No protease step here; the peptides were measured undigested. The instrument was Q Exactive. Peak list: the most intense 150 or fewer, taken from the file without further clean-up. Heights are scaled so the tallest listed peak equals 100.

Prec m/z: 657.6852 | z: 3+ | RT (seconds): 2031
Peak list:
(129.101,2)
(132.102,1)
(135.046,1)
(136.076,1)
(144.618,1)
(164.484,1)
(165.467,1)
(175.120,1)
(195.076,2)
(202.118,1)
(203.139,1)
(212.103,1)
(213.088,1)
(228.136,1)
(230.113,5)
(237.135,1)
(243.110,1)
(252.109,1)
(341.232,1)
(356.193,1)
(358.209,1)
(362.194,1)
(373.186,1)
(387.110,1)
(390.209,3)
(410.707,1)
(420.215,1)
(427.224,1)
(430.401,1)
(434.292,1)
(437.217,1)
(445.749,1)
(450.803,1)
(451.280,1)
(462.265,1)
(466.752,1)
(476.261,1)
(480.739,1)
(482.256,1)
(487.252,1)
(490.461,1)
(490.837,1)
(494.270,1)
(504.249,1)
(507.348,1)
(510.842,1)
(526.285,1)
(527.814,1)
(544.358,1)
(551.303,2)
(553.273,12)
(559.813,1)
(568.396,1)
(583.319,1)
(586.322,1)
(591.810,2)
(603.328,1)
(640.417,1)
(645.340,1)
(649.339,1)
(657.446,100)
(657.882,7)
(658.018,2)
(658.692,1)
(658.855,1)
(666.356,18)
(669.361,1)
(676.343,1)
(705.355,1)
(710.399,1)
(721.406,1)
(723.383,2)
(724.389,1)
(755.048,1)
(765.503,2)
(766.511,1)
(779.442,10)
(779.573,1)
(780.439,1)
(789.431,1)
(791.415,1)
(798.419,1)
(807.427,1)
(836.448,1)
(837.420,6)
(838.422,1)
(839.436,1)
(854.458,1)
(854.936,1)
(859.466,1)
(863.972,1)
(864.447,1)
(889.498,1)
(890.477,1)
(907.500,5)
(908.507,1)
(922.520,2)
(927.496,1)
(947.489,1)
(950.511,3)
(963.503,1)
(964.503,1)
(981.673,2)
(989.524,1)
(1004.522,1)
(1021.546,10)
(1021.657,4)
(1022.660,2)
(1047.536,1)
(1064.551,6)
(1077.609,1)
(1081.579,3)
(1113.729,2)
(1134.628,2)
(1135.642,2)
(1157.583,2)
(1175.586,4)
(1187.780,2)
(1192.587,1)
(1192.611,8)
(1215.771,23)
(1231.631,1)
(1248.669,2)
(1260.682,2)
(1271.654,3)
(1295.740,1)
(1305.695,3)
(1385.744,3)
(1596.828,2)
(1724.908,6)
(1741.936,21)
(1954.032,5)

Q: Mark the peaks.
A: y1 175.120; y3 390.209; y4 553.273; y5 666.356; y6 779.442; y7 907.500; y8 1021.546; y9 1134.628; y10 1248.669; y11 1385.744; y13^2+ 807.427; y14 1741.936; b2 230.113; b3 358.209; b4 487.252; b5 586.322; b6 723.383; b6^2+ 362.194; b7 837.420; b8 950.511; b9 1064.551; b10 1192.611; b11 1305.695; b13^2+ 791.415; y3-NH3 373.186; y5-NH3 649.339; y7-H2O 889.498; y7-NH3 890.477; y8-NH3 1004.522; y10-NH3 1231.631; y13-NH3 1596.828; y13-H2O^2+ 798.419; y14-NH3 1724.908; b2-H2O 212.103; b2-NH3 213.088; b7-NH3^2+ 410.707; b8-H2O^2+ 466.752; b9-NH3 1047.536; b10-NH3 1175.586; a2 202.118; internal NL 228.136; internal VH 237.135; internal NQ 243.110; internal HN 252.109; internal LNQ 356.193; internal KEVH 494.270; imm. Y 136.076; b6 isotope 724.389; y6 isotope 780.439; b7 isotope 838.422; y7 isotope 908.507; y9 isotope 1135.642

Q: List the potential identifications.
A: TQKEVHNLNQLLYSQR
Conf.: firm, 99%

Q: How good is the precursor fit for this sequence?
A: Calculated m/z 657.6851 implies an error of +0.2 ppm.

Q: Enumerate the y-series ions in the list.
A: y1, y3, y4, y5, y6, y7, y8, y9, y10, y11, y13 and y14.

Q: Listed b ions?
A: b2, b3, b4, b5, b6, b7, b8, b9, b10, b11 and b13.

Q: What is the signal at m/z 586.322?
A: The peak at m/z 586.322 is the ion b5, which here means the first 5 residues (TQKEV), charge 1+.